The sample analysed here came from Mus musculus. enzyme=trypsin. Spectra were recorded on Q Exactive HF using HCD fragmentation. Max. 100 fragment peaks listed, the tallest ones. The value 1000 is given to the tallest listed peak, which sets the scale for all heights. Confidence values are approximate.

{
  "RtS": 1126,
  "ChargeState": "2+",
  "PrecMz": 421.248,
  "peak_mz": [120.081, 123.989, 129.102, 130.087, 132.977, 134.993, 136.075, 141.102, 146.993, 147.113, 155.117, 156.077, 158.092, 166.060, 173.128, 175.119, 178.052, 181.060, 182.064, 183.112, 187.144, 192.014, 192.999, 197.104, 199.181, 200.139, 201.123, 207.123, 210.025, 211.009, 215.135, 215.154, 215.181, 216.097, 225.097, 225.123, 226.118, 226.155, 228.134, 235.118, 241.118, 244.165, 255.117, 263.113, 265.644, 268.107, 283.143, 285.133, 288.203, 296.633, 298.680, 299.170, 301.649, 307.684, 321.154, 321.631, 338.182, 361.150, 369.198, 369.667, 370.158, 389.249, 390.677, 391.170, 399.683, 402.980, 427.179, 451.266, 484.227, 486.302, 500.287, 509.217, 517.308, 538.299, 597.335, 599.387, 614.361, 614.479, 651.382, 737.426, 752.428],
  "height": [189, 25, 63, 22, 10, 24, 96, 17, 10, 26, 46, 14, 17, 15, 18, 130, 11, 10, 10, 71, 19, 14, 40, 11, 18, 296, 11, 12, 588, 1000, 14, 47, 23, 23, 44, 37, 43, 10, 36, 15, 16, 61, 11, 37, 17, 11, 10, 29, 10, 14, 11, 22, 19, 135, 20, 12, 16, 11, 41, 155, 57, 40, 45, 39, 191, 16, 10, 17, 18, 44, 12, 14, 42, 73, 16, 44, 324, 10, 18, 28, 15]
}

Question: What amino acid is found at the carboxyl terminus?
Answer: Lysine, symbol K.

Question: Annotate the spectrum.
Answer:
y5: 614.361
a2: 200.139
y5(2+): 307.684
y1-H2O: 129.102
y2: 244.165
y4: 486.302
b2: 228.134
y1: 147.113
y1-NH3: 130.087
y5-NH3(2+): 299.170
y5-NH3: 597.335
b3-H2O: 338.182
y2-H2O: 226.155

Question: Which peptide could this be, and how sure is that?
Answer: QVQNKPK (prob. 0.85)
Probably co-isolated: FHSHTLSLYR (3+), giving y1 175.119, b2 285.133, y3 451.266, y4 538.299, y5 651.382, y6 752.428